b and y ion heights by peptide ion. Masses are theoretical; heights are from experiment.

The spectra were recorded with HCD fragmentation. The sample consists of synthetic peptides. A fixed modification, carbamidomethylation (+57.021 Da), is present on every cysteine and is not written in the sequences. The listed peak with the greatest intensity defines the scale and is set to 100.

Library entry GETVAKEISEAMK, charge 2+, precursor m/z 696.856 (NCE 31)
147.11 (58) = y1
187.07 (33) = b2
278.15 (31) = y2
288.12 (69) = b3
349.19 (32) = y3
387.19 (14) = b4
458.22 (5) = b5
468.25 (10) = y8++
478.23 (4) = y4
503.77 (17) = y9++
522.76 (4) = b10++
553.30 (17) = y10++
565.27 (26) = y5
603.82 (71) = y11++
668.34 (12) = y12++
678.35 (33) = y6
715.36 (18) = b7
807.39 (68) = y7
828.45 (13) = b8
915.48 (3) = b9
935.49 (70) = y8
1006.52 (100) = y9
1044.52 (12) = b10
1105.59 (18) = y10
1115.56 (22) = b11
1206.64 (14) = y11
1246.60 (11) = b12

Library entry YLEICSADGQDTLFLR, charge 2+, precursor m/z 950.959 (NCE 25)
175.12 (16) = y1
277.15 (53) = b2
288.20 (16) = y2
406.20 (100) = b3
435.27 (30) = y3
519.28 (23) = b4
548.36 (9) = y4
611.81 (1) = y11++
649.40 (14) = y5
679.31 (9) = b5
691.82 (15) = y12++
748.36 (11) = y13++
764.43 (16) = y6
766.34 (4) = b6
812.89 (8) = y14++
837.38 (5) = b7
869.43 (2) = y15++
892.49 (6) = y7
949.51 (35) = y8
952.41 (7) = b8
1009.43 (1) = b9
1064.54 (39) = y9
1135.57 (26) = y10
1137.49 (1) = b10
1222.61 (51) = y11
1252.52 (2) = b11
1353.56 (2) = b12
1382.64 (68) = y12
1466.65 (2) = b13
1495.72 (21) = y13
1613.72 (1) = b14
1624.76 (10) = y14
1726.80 (1) = b15

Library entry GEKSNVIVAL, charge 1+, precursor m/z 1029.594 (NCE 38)
187.07 (17) = b2
203.14 (8) = y2
315.17 (37) = b3
402.20 (52) = b4
516.24 (64) = b5
615.31 (100) = b6
728.39 (35) = b7

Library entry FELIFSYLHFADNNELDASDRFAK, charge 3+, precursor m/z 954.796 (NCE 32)
147.11 (3) = y1
218.15 (1) = y2
261.16 (3) = y4++
277.12 (100) = b2
365.22 (2) = y3
390.20 (52) = b3
397.71 (3) = y7++
503.29 (5) = b4
511.77 (2) = y9++
521.32 (11) = y4
576.29 (1) = y10++
636.35 (2) = y5
690.33 (2) = y12++
723.38 (7) = y6
794.42 (25) = y7
856.90 (5) = y15++
909.44 (19) = y8
925.43 (18) = y16++
981.97 (6) = y17++
1022.53 (16) = y9
1063.50 (6) = y18++
1107.02 (12) = y19++
1151.57 (5) = y10
1171.53 (3) = b20++
1180.55 (26) = y20++
1237.09 (7) = y21++
1265.61 (3) = y11
1293.63 (8) = y22++
1358.16 (1) = y23++
1358.64 (2) = b23++
1379.66 (7) = y12
1494.68 (4) = y13
1565.72 (9) = y14
1712.79 (6) = y15
1849.85 (2) = y16

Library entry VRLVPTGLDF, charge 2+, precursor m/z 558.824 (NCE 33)
166.09 (72) = y1
256.18 (7) = b2
281.11 (68) = y2
283.19 (1) = b5++
333.72 (1) = b6++
362.23 (4) = b7++
369.26 (11) = b3
394.20 (1) = y3
418.77 (3) = b8++
451.22 (1) = y4
468.33 (100) = b4
552.27 (2) = y5
565.38 (2) = b5
649.32 (24) = y6
666.43 (21) = b6
723.45 (87) = b7
836.54 (67) = b8
951.56 (77) = b9

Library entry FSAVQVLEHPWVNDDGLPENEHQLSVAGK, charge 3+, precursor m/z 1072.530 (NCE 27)
147.11 (3) = y1
204.13 (12) = y2
235.11 (4) = b2
275.17 (17) = y3
306.14 (13) = b3
374.24 (4) = y4
405.21 (9) = b4
420.24 (2) = y8++
461.27 (12) = y5
533.27 (8) = b5
541.78 (4) = y10++
574.36 (6) = y6
606.30 (2) = y11++
632.34 (7) = b6
654.83 (100) = y12++
702.41 (8) = y7
711.37 (5) = y13++
739.88 (14) = y14++
745.42 (3) = b7
797.40 (4) = y15++
811.90 (1) = b14++
839.47 (8) = y8
869.42 (3) = b15++
874.47 (5) = b8
897.93 (9) = b16++
911.93 (2) = y17++
954.47 (3) = b17++
961.47 (3) = y18++
968.52 (2) = y9
1011.53 (18) = b9
1054.51 (3) = y19++
1067.52 (23) = b19++
1082.56 (7) = y10
1103.03 (18) = y20++
1171.56 (9) = y21++
1211.60 (3) = y11
1236.08 (2) = y22++
1257.59 (1) = b22++
1292.62 (10) = y23++
1294.66 (3) = b11
1308.65 (60) = y12
1321.62 (2) = b23++
1342.16 (5) = y24++
1393.73 (4) = b12
1406.19 (4) = y25++
1455.72 (1) = y26++
1478.76 (3) = y14
1535.24 (2) = b28++
1593.79 (2) = y15
1622.80 (3) = b14
1737.82 (4) = b15
1822.86 (2) = y17
1907.93 (12) = b17

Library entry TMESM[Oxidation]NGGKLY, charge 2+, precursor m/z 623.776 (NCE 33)
182.08 (61) = y1
233.10 (100) = b2
295.17 (28) = y2
362.14 (20) = b3
423.26 (14) = y3
449.17 (5) = b4
476.70 (3) = b9++
480.28 (12) = y4
537.30 (21) = y5
573.25 (5) = y10++
651.35 (32) = y6
798.38 (20) = y7
824.29 (5) = b8
885.41 (51) = y8
952.39 (7) = b9
1014.46 (59) = y9
1065.47 (7) = b10

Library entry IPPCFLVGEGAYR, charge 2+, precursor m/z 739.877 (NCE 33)
175.12 (3) = y1
211.14 (8) = b2
308.20 (1) = b3
338.18 (1) = y2
409.22 (1) = y3
466.24 (5) = y4
468.23 (1) = b4
506.27 (1) = y9++
586.28 (1) = y10++
595.28 (1) = y5
615.30 (3) = b5
634.81 (14) = y11++
652.30 (12) = y6
683.33 (100) = y12++
728.38 (1) = b6
751.37 (8) = y7
827.45 (1) = b7
864.46 (6) = y8
1011.53 (7) = y9
1171.56 (5) = y10
1268.61 (32) = y11
1365.66 (1) = y12